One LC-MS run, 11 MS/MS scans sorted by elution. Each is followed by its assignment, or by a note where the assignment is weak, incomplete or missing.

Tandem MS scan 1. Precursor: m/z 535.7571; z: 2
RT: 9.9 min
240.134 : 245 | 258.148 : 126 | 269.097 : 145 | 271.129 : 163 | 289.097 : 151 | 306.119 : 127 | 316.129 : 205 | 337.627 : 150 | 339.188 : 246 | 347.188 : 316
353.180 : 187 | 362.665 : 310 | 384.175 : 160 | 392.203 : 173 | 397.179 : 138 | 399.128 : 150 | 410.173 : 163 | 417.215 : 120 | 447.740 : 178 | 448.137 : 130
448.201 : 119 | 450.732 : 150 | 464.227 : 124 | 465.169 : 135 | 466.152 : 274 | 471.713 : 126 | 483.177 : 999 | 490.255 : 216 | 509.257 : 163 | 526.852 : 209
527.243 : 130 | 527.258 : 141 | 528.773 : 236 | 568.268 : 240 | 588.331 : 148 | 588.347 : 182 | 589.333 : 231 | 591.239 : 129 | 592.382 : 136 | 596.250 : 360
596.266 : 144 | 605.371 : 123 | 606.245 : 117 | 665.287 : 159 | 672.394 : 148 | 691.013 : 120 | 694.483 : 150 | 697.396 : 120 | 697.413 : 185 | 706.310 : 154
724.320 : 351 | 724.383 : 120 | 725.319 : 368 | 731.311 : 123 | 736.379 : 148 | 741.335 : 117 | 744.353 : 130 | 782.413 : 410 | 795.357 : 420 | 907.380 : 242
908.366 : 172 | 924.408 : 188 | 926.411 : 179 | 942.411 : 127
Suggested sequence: C(cam)QH(cam)LQAEK, probability 90%
Peaks accounted for:
258.148: y2-H2O
289.097: b2
347.188: y3
362.665: b5²⁺
465.169: b3-H2O
466.152: b3-NH3
483.177: b3
527.243: precursor-NH3²⁺
568.268: a4
588.331: y5
596.266: b4
706.310: b5-H2O
724.320: b5
782.413: y6
795.357: b6
907.380: b7-NH3
924.408: b7

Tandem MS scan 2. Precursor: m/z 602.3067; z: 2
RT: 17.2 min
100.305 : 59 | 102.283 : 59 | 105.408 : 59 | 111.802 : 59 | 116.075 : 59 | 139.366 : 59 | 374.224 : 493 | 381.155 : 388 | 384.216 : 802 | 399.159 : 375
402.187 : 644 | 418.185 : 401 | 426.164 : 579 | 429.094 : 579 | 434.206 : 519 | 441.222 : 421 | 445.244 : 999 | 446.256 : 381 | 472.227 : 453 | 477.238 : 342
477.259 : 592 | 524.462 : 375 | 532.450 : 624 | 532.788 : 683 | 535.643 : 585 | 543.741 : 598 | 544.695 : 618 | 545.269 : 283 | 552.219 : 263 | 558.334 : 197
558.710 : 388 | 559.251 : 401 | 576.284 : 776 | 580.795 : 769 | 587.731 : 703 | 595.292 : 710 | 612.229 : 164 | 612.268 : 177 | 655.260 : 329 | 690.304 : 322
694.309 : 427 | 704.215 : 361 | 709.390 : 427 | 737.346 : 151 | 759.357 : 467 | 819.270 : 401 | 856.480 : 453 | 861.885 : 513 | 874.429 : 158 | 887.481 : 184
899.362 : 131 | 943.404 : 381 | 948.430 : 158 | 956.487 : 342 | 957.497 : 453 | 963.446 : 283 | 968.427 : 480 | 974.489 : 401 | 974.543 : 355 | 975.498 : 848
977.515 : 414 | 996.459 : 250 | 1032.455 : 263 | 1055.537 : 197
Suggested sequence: (cam)-TASTNNIAQAR, probability 20% / ASNNTASIAQAR, probability 15% / something unlisted, probability 65%
Peaks accounted for, taking the likeliest candidate:
418.185: b4
445.244: y4
558.334: y5
759.357: b7
887.481: y8
956.487: y9-H2O
974.489: y9

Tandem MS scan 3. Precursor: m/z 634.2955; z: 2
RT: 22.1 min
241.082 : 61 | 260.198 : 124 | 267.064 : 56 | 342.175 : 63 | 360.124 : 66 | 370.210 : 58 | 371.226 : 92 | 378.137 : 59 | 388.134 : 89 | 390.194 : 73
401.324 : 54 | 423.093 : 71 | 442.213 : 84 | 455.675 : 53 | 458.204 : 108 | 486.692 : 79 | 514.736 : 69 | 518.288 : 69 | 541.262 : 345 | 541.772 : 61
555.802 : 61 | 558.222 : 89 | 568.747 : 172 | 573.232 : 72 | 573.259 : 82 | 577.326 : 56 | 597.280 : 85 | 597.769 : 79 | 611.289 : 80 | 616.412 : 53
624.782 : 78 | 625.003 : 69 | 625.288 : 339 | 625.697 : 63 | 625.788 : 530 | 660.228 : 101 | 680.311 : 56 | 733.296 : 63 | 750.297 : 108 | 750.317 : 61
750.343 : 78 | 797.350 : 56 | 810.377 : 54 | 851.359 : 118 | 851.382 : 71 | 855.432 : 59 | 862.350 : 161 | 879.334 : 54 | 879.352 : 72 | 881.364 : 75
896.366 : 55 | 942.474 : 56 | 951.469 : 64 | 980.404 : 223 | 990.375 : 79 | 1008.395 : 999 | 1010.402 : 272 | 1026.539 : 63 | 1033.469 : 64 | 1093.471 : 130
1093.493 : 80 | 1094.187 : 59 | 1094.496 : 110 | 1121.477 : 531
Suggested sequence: (cam)-EDRYEEEIK, probability 30% / E(cam)DRYEEEIK, probability 10% / something unlisted, probability 60%
Peaks accounted for, taking the likeliest candidate:
260.198: y2
371.226: y3-H2O
388.134: internal EEE
458.204: b3
518.288: y4
541.262: y8²⁺
625.288: precursor-H2O²⁺
625.788: precursor-NH3²⁺
750.297: b5
810.377: y6
851.359: a6
879.352: b6
980.404: a7
990.375: b7-H2O
1008.395: b7
1121.477: b8

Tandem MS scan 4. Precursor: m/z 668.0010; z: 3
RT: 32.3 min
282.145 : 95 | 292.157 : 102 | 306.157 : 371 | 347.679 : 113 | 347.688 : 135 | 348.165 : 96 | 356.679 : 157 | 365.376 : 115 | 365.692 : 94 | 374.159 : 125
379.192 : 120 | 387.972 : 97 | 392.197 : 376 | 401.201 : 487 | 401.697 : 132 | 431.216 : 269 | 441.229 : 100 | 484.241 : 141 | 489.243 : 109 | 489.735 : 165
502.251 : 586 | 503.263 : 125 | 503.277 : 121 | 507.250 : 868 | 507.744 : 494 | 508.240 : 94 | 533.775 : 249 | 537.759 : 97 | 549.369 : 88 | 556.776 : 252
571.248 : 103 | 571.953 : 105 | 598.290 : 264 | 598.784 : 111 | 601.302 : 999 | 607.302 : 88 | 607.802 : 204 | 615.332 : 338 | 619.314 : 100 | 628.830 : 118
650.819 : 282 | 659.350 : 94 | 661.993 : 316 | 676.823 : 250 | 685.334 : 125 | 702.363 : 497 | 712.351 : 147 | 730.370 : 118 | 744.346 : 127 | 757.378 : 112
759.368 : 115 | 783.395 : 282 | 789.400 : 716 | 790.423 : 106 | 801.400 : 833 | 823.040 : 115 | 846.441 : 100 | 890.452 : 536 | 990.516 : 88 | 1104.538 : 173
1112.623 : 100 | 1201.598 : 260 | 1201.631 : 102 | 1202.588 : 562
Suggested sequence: HVH(cam)PTTAPDVTSSLPEEK, probability 25% / H(cam)VHPTTAPDVTSSLPEEK, probability 25% / (cam)-HVHPTTAPDVTSSLPEEK, probability 20% / something unlisted, probability 30%
Peaks accounted for, taking the likeliest candidate:
306.157: b5-H2O²⁺
356.679: b6-H2O²⁺
365.692: b6²⁺
392.197: b7-H2O²⁺
401.201: b7²⁺
431.216: b3
484.241: y4-H2O
502.251: y4
507.250: b9²⁺
556.776: b10²⁺
598.290: b11-H2O²⁺
601.302: y11²⁺
607.302: b11²⁺
615.332: y5
650.819: b12²⁺
661.993: precursor-H2O³⁺
685.334: y6-NH3
702.363: y6
712.351: b6-H2O
730.370: b6
783.395: b7-H2O
789.400: y7
801.400: b7
890.452: y8
1104.538: y10
1201.598: y11

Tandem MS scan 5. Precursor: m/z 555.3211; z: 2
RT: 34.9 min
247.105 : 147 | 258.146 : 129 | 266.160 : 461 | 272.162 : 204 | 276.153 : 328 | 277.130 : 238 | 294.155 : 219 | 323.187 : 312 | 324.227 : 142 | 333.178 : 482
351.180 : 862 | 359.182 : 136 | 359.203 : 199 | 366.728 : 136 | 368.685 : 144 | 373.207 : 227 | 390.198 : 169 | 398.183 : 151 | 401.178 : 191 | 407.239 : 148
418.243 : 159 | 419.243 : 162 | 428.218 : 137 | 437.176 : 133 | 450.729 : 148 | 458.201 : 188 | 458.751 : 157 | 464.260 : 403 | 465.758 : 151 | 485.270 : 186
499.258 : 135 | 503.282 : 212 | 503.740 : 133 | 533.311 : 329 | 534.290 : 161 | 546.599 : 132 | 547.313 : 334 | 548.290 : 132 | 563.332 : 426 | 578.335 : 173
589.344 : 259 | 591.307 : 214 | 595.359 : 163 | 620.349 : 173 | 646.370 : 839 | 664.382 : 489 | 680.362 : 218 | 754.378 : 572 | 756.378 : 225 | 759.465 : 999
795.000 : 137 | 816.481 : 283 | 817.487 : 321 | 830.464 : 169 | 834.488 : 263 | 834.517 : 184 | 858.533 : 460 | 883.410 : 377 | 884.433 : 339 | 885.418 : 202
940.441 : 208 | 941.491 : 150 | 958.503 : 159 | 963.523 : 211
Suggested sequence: unknown

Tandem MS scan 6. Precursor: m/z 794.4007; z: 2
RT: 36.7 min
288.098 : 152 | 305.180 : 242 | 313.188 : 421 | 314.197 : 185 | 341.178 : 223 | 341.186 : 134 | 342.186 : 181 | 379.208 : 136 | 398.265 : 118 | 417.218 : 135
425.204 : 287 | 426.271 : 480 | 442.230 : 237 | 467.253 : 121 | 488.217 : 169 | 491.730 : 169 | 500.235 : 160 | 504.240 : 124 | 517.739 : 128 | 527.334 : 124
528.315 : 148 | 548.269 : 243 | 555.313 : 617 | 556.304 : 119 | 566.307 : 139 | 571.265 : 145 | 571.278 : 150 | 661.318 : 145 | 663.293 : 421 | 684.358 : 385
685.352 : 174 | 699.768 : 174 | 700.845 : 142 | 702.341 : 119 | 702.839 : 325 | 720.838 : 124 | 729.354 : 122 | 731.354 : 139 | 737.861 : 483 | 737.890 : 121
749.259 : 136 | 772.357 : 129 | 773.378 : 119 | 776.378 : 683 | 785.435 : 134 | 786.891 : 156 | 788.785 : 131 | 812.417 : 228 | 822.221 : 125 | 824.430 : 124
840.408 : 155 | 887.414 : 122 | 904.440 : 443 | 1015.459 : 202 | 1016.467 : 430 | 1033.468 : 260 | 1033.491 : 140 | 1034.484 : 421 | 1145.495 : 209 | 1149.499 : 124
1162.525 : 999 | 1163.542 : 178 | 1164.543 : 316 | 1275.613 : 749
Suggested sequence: IAQLEEQLDNE(cam)TK, probability 55% / IAQLEEQLDNETK(cam), probability 10% / something unlisted, probability 35%
Peaks accounted for, taking the likeliest candidate:
313.188: b3
426.271: b4
442.230: internal AQLE
500.235: internal QLEE
548.269: y4
555.313: b5
663.293: y5
684.358: b6
702.341: y11²⁺
729.354: y12-NH3²⁺
737.861: y12²⁺
776.378: y6
812.417: b7
887.414: y7-NH3
904.440: y7
1015.459: y8-H2O
1016.467: y8-NH3
1033.468: y8
1145.495: y9-NH3
1162.525: y9
1275.613: y10

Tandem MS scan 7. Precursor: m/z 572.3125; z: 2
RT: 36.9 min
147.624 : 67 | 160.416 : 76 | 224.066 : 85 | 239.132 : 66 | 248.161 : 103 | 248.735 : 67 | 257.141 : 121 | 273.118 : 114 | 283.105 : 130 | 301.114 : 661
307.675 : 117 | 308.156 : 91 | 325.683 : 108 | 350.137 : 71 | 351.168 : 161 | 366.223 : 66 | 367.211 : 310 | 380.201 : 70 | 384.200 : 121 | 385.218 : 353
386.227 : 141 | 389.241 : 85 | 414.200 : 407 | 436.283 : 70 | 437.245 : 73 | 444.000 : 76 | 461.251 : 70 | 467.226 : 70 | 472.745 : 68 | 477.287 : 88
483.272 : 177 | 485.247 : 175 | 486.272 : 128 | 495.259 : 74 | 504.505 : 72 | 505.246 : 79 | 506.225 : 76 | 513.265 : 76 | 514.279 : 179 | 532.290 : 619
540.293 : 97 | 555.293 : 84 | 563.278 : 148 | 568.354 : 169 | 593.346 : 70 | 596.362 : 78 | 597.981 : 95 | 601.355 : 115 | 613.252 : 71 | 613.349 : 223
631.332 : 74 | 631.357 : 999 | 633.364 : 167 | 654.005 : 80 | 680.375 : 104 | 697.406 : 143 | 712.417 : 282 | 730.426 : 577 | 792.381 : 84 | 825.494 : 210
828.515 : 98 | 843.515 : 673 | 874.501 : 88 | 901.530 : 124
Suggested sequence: (cam)-DQLVVFHTK, probability 70% / something unlisted, probability 30%
Peaks accounted for:
248.161: y2
273.118: a2
283.105: b2-H2O
301.114: b2
367.211: y3-H2O
385.218: y3
414.200: b3
477.287: y8-H2O²⁺
483.272: internal VVFH
495.259: b4-H2O
513.265: b4
514.279: y4-H2O
532.290: y4
613.349: y5-H2O
631.357: y5
712.417: y6-H2O
730.426: y6
825.494: y7-H2O
843.515: y7

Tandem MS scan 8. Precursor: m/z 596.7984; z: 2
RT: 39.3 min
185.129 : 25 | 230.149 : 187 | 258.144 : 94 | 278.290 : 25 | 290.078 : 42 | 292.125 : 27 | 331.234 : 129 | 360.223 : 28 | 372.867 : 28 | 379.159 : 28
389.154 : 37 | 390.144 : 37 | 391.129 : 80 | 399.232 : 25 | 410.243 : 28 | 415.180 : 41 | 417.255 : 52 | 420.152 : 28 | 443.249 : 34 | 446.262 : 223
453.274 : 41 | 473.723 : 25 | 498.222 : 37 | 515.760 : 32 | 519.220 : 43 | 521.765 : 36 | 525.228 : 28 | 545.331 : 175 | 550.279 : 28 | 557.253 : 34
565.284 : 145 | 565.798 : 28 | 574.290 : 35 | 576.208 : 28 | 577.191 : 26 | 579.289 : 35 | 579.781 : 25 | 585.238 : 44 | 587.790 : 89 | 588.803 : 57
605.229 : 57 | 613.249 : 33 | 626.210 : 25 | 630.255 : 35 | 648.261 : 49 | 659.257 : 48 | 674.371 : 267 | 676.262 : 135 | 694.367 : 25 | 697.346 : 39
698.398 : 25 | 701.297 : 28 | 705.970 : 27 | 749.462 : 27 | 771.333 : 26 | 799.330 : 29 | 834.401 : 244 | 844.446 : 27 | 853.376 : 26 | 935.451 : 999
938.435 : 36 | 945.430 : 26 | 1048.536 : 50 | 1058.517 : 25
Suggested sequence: (cam)-VTNM(ox)EVALDK, probability 35% / something unlisted, probability 65%
Peaks accounted for:
185.129: internal AL
230.149: a2
258.144: b2
391.129: internal NM(ox)E
446.262: y4
519.220: b4
545.331: y5
587.790: precursor-H2O²⁺
630.255: b5-H2O
648.261: b5
674.371: y6
935.451: y8

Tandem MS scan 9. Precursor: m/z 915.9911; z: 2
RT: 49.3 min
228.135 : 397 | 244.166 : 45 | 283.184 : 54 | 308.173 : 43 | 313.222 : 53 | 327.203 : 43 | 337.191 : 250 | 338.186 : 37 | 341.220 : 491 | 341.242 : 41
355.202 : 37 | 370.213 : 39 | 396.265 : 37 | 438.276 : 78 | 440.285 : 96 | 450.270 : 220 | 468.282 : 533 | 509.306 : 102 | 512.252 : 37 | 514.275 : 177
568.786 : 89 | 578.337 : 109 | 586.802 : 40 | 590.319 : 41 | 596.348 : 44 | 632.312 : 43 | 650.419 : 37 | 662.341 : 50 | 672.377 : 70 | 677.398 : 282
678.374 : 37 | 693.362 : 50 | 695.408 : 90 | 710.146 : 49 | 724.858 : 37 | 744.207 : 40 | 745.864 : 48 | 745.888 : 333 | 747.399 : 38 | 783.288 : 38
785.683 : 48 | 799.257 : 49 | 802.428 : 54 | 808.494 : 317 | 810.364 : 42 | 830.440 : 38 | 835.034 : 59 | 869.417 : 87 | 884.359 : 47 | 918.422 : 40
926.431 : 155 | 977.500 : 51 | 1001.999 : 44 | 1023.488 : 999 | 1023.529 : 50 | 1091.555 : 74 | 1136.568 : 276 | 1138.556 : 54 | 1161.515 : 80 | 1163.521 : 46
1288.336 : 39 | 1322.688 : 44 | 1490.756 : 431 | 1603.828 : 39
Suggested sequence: (cam)-VAIPASVLPGPEEPGGQR, probability 70% / something unlisted, probability 30%
Peaks accounted for:
228.135: b2
313.222: a3
341.220: b3
438.276: b4
468.282: internal PASVL
509.306: b5
512.252: y10²⁺
514.275: y5
568.786: y11²⁺
578.337: b6-H2O
596.348: b6
677.398: b7-H2O
695.408: b7
745.888: y15²⁺
802.428: y16²⁺
808.494: b8
869.417: y8
926.431: y9
1023.488: y10
1136.568: y11
1322.688: y13
1490.756: y15
1603.828: y16

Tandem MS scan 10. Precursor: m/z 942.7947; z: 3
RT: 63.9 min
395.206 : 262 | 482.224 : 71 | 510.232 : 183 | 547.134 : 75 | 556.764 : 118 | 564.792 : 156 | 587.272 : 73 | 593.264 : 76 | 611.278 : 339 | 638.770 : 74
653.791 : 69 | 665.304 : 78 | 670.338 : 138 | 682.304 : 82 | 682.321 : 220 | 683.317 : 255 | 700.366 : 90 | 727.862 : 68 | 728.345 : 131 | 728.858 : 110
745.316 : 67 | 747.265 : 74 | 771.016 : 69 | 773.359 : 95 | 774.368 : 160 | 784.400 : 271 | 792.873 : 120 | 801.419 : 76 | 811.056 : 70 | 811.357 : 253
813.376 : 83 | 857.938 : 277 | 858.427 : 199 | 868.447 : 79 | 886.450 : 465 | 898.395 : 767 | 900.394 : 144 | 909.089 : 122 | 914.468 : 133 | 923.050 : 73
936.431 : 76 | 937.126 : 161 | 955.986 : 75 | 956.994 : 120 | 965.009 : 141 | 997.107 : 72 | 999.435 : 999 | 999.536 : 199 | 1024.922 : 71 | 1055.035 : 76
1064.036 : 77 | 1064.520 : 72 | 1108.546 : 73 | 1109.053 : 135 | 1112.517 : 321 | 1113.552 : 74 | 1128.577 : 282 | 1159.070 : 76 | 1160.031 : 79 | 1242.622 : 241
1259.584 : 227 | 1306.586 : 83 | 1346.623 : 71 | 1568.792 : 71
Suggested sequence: (cam)-KLSEEEILENPDLFLTSEATDYGR, probability 30% / KLSE(cam)EEILENPDLFLTSEATDYGR, probability 10% / KLSEE(cam)EILENPDLFLTSEATDYGR, probability 10% / KLSEEE(cam)ILENPDLFLTSEATDYGR, probability 10% / something unlisted, probability 40%
Peaks accounted for, taking the likeliest candidate:
395.206: y3
510.232: y4
556.764: y10²⁺
564.792: b9²⁺
593.264: y5-H2O
611.278: y5
670.338: b11²⁺
682.321: y6
727.862: b12²⁺
773.359: b6
784.400: b13²⁺
792.873: y14²⁺
811.357: y7
857.938: b14²⁺
868.447: b7-H2O
886.450: b7
898.395: y8
914.468: b15²⁺
937.126: precursor-NH3³⁺
955.986: b16-H2O²⁺
965.009: b16²⁺
999.435: y9
999.536: b8
1064.036: b18-H2O²⁺
1064.520: b18-NH3²⁺
1108.546: b19²⁺
1109.053: b19²⁺ iso1
1112.517: y10
1128.577: b9
1159.070: b20²⁺
1242.622: b10
1259.584: y11

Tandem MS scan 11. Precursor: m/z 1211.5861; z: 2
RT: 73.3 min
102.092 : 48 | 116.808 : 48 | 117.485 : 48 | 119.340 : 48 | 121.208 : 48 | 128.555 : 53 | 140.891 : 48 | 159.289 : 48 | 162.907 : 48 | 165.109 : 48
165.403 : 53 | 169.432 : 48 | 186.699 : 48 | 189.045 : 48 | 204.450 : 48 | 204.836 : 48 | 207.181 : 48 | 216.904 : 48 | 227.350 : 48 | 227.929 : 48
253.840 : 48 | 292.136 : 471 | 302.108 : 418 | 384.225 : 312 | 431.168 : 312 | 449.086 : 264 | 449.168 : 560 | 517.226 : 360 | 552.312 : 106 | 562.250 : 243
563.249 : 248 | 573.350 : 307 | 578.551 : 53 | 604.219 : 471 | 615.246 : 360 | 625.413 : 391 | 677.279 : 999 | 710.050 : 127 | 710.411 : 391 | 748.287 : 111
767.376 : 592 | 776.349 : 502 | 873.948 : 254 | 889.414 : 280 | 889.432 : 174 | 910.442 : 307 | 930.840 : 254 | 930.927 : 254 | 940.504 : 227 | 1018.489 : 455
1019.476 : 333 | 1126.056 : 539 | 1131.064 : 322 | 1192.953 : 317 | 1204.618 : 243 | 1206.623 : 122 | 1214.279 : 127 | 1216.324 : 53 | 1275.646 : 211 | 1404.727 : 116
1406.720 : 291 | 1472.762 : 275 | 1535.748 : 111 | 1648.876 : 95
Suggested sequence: (cam)-DFELDVLEEAYTTEHWLVR, probability 60% / DFE(cam)LDVLEEAYTTEHWLVR, probability 5% / something unlisted, probability 35%
Peaks accounted for, taking the likeliest candidate:
302.108: b2-H2O
449.168: b3
562.250: b4
573.350: y4
677.279: b5
710.411: y5
767.376: y12²⁺
776.349: b6
889.432: b7
940.504: y7
1018.489: b8
1204.618: y9
1275.646: y10

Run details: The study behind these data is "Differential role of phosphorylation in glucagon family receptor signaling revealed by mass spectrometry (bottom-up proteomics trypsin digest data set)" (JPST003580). Taxonomy: Homo sapiens. The enzyme used for digestion was trypsin.